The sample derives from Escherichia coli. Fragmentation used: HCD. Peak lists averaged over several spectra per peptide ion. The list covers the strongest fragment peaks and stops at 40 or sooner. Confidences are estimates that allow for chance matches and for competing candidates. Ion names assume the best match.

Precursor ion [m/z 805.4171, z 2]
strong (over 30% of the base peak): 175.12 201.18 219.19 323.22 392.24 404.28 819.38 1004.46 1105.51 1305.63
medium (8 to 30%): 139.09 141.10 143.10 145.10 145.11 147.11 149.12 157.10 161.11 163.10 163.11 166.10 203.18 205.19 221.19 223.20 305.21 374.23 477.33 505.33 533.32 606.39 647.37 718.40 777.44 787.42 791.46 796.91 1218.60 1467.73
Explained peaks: y1+ at 175.12 | intact tag at 305.21 | b1+ at 392.24 | a2+ at 477.33 | b2+ at 505.33 | b5+ at 791.46 | prec-NH3++ at 796.91 | y8+ at 819.38 | y10+ at 1004.46 | y11+ at 1105.51 | y12+ at 1218.60
Likeliest peptide: (+304.21)-SLTGQPSAC(+57.02)GTAR
How sure: probable, 90%
PTMs: an iTRAQ 8-plex tag on the N-terminus and carbamidomethylation on C9; Molecular formula: C58[13C]7H112N21[15N]O23S; Theoretical neutral mass: 1608.8197 Da; Matched intensity: 32%; Bonds covered: 5 of 12; Source protein: Periplasmic nitrate reductase (napA, P33937); Taxon: Escherichia coli; Stretches of unproven order: G4-Q5, P6-A12